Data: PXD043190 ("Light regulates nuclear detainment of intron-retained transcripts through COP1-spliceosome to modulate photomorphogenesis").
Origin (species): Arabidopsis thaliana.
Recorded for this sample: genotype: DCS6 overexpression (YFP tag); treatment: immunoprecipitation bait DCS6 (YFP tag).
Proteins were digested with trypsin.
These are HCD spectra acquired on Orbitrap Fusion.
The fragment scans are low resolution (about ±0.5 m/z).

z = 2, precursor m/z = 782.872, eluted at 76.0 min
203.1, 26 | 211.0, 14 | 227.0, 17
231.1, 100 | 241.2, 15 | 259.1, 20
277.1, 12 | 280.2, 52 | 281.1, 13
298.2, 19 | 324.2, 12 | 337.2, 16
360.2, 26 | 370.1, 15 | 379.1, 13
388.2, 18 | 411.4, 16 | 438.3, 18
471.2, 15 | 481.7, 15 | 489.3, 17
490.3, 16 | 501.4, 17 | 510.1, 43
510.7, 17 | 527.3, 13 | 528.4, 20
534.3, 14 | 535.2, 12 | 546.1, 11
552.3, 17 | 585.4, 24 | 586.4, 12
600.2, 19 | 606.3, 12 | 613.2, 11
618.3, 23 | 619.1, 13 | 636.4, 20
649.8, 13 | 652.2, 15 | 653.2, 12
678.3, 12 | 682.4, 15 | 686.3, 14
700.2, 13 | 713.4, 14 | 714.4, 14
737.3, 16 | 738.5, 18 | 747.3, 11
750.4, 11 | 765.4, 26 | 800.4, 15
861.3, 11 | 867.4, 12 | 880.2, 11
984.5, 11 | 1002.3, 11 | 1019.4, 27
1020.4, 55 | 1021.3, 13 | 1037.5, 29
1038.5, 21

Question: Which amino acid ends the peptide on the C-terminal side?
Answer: Leucine or isoleucine, written L/I.

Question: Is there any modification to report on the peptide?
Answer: No.

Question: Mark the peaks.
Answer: 528.4 is y5, 585.4 is y6 +G, 686.3 is y7 +T, 800.4 is y8 +N, 360.2 is b3 +TEE, 489.3 is b4 +E, 618.3 is b5 +E, 765.4 is b6 +F, 1037.5 is b9 +NTG, 471.2 is b4-H2O, 600.2 is b5-H2O, 747.3 is b6-H2O, 861.3 is b7-H2O, 1019.4 is b9-H2O, 1020.4 is b9-NH3, 203.1 is a2, 737.3 is a6, 231.1 is b2 or y2, 586.4 is y6 isotope, 1021.3 is b9-NH3 isotope, 1038.5 is b9 isotope

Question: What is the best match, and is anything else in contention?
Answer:
* TEEEEFNTGPLSVL	0.99

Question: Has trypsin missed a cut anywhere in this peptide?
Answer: None were missed.